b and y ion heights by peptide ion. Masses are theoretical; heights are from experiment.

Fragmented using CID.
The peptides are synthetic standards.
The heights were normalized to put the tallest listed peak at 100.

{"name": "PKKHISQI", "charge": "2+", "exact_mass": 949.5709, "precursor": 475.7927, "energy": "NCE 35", "peaks": [[226.15,73,"b2"],[260.16,10,"y2"],[346.22,8,"b6++"],[347.19,22,"y3"],[354.25,54,"b3"],[363.22,2,"y6++"],[410.25,100,"b7++"],[427.27,17,"y7++"],[460.28,13,"y4"],[491.31,8,"b4"],[597.34,79,"y5"],[604.39,69,"b5"],[691.42,21,"b6"],[725.43,69,"y6"],[819.48,4,"b7"],[853.53,10,"y7"]]}

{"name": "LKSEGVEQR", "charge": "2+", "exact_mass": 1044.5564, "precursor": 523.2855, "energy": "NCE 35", "peaks": [[175.12,2,"y1"],[242.19,19,"b2"],[303.18,17,"y2"],[329.22,4,"b3"],[372.20,2,"b7++"],[432.22,6,"y3"],[436.23,2,"b8++"],[458.26,10,"b4"],[466.74,21,"y8++"],[515.28,60,"b5"],[531.29,2,"y4"],[588.31,18,"y5"],[614.35,6,"b6"],[717.35,12,"y6"],[743.39,8,"b7"],[804.38,100,"y7"],[871.45,3,"b8"]]}

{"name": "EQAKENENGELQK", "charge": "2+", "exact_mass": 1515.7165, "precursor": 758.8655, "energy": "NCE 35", "peaks": [[258.11,17,"b2"],[275.17,23,"y2"],[329.15,6,"b3"],[388.26,28,"y3"],[415.19,11,"b7++"],[457.24,11,"b4"],[517.30,6,"y4"],[565.24,4,"b10++"],[574.32,47,"y5"],[586.28,19,"b5"],[594.80,47,"y10++"],[621.78,17,"b11++"],[630.31,62,"y11++"],[685.81,49,"b12++"],[688.36,85,"y6"],[694.34,81,"y12++"],[700.33,36,"b6"],[817.41,11,"y7"],[829.37,21,"b7"],[931.45,68,"y8"],[943.41,13,"b8"],[1060.49,100,"y9"],[1129.48,17,"b10"],[1188.59,32,"y10"],[1242.56,11,"b11"],[1259.62,36,"y11"],[1370.62,23,"b12"]]}

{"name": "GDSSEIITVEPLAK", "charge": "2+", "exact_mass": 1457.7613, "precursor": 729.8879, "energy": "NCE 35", "peaks": [[428.29,50,"y4"],[476.16,6,"b5"],[557.33,100,"y5"],[589.25,29,"b6"],[656.40,38,"y6"],[702.33,54,"b7"],[757.45,84,"y7"],[803.38,23,"b8"],[870.53,65,"y8"],[902.45,50,"b9"],[983.61,26,"y9"],[1031.49,32,"b10"],[1112.66,5,"y10"],[1199.69,1,"y11"],[1241.63,2,"b12"],[1312.66,9,"b13"]]}

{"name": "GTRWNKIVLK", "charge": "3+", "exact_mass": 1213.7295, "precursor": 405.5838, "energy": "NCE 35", "peaks": [[130.60,26,"y2++"],[147.11,29,"y1"],[159.08,6,"b2"],[236.68,13,"y4++"],[260.20,28,"y2"],[300.73,9,"y5++"],[308.15,2,"b5++"],[315.18,10,"b3"],[357.75,4,"y6++"],[359.27,72,"y3"],[372.20,17,"b6++"],[428.74,100,"b7++"],[450.79,3,"y7++"],[472.35,97,"y4"],[478.28,37,"b8++"],[501.26,11,"b4"],[528.84,17,"y8++"],[534.82,64,"b9++"],[579.36,3,"y9++"],[600.44,9,"y5"],[615.30,39,"b5"],[714.49,2,"y6"],[743.39,24,"b6"],[856.48,8,"b7"],[955.55,1,"b8"]]}

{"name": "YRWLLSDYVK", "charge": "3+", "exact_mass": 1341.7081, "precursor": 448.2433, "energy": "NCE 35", "peaks": [[147.11,2,"y1"],[246.18,1,"y2"],[306.16,23,"y5++"],[310.17,15,"b4++"],[320.17,2,"b2"],[362.70,25,"y6++"],[366.71,74,"b5++"],[409.24,7,"y3"],[410.23,15,"b6++"],[419.24,2,"y7++"],[467.74,2,"b7++"],[506.25,11,"b3"],[512.28,2,"y8++"],[524.27,15,"y4"],[549.27,2,"b8++"],[590.33,2,"y9++"],[598.81,3,"b9++"],[611.30,100,"y5"],[619.34,39,"b4"],[724.39,25,"y6"],[732.42,11,"b5"]]}

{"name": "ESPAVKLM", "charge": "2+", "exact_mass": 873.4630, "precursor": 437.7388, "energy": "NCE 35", "peaks": [[150.06,9,"y1"],[217.08,7,"b2"],[263.14,5,"y2"],[281.18,6,"y5++"],[306.67,3,"b6++"],[314.13,3,"b3"],[329.70,67,"y6++"],[363.21,13,"b7++"],[373.22,21,"y7++"],[385.17,2,"b4"],[391.24,100,"y3"],[484.24,4,"b5"],[490.31,4,"y4"],[561.34,4,"y5"],[612.34,2,"b6"],[658.40,13,"y6"],[725.42,8,"b7"]]}

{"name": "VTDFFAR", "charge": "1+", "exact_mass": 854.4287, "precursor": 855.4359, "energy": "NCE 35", "peaks": [[316.15,2,"b3"],[393.22,2,"y3"],[463.22,2,"b4"],[540.29,100,"y4"],[610.29,3,"b5"],[655.32,5,"y5"],[681.32,2,"b6"]]}

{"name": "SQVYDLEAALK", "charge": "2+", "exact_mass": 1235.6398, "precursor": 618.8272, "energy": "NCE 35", "peaks": [[216.10,34,"b2"],[260.20,3,"y2"],[315.17,25,"b3"],[331.23,3,"y3"],[402.27,7,"y4"],[461.75,1,"y8++"],[478.23,6,"b4"],[511.28,2,"y9++"],[531.31,9,"y5"],[575.31,3,"y10++"],[593.26,5,"b5"],[644.40,9,"y6"],[706.34,4,"b6"],[759.42,25,"y7"],[835.38,4,"b7"],[906.42,3,"b8"],[922.49,100,"y8"],[977.46,5,"b9"],[1021.56,94,"y9"],[1090.54,6,"b10"]]}

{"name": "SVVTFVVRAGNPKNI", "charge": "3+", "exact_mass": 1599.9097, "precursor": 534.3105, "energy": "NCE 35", "peaks": [[187.11,5,"b2"],[286.18,2,"b3"],[321.68,11,"y6++"],[387.22,2,"b4"],[435.25,3,"y8++"],[444.77,2,"b8++"],[471.29,4,"y4"],[480.29,26,"b9++"],[484.79,7,"y9++"],[508.80,2,"b10++"],[565.82,2,"b11++"],[585.34,1,"y5"],[607.85,13,"y11++"],[642.36,23,"y6"],[658.38,28,"y12++"],[678.39,2,"b13++"],[707.91,100,"y13++"],[713.39,20,"y7"],[735.41,13,"b14++"],[959.57,3,"b9"]]}

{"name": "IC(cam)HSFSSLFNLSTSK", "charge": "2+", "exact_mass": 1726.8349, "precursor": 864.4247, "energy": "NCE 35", "peaks": [[274.12,1,"b2"],[335.19,3,"y3"],[411.18,8,"b3"],[422.22,8,"y4"],[498.21,6,"b4"],[535.31,4,"y5"],[645.28,11,"b5"],[649.35,12,"y6"],[659.34,1,"y12++"],[727.87,100,"y13++"],[732.31,7,"b6"],[791.37,1,"b14++"],[796.42,21,"y7"],[807.88,20,"y14++"],[819.35,7,"b7"],[909.50,9,"y8"],[932.43,8,"b8"],[996.54,20,"y9"],[1079.50,11,"b9"],[1083.57,40,"y10"],[1193.54,6,"b10"],[1230.64,36,"y11"],[1306.62,16,"b11"],[1317.67,45,"y12"],[1393.66,4,"b12"],[1454.73,17,"y13"],[1494.70,2,"b13"],[1581.74,1,"b14"]]}

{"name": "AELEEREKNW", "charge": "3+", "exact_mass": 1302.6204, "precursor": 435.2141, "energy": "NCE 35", "peaks": [[201.09,11,"b2"],[429.20,2,"b7++"],[495.74,9,"y7++"],[550.27,1,"b9++"],[552.28,100,"y8++"],[616.80,5,"y9++"]]}